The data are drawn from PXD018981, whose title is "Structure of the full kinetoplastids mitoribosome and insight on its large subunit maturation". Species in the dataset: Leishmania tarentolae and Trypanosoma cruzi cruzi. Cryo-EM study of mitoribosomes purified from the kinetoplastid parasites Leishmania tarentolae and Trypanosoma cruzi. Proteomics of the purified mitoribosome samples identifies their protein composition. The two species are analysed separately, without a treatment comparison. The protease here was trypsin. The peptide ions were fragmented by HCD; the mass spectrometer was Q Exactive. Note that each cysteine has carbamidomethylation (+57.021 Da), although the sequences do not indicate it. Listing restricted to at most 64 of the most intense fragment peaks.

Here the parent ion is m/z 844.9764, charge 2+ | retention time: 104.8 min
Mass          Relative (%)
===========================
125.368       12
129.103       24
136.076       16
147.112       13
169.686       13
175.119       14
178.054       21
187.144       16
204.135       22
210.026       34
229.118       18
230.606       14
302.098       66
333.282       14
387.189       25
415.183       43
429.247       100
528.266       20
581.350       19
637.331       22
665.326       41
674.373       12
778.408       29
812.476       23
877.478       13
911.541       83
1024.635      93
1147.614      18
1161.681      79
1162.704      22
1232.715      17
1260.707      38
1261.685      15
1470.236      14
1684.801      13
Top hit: ADDLLHIVNRLPGAGK, 99%
Molecular formula: C74H125N23O22; Cleavages seen: 10 of 15; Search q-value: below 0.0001; Protein: Uncharacterized protein (LtaPh_3120300, A0A640KQ07); Protein positions: 84-99; Residues the ladder does not order: A1-D3, N9-R10, P12-A14
Ions assigned: 147.112 -> y1 | 204.135 -> y2 | 429.247 -> y5 | 812.476 -> y8 | 911.541 -> y9 | 1024.635 -> y10 | 1161.681 -> y11 | 581.350 -> y11(2+) | 302.098 -> b3 | 415.183 -> b4 | 528.266 -> b5 | 665.326 -> b6 | 778.408 -> b7 | 877.478 -> b8 | 1147.614 -> b10 | 1260.707 -> b11 | 129.103 -> y1-H2O | 387.189 -> a4 | 637.331 -> a6 | 1232.715 -> a11 | 229.118 -> internal DL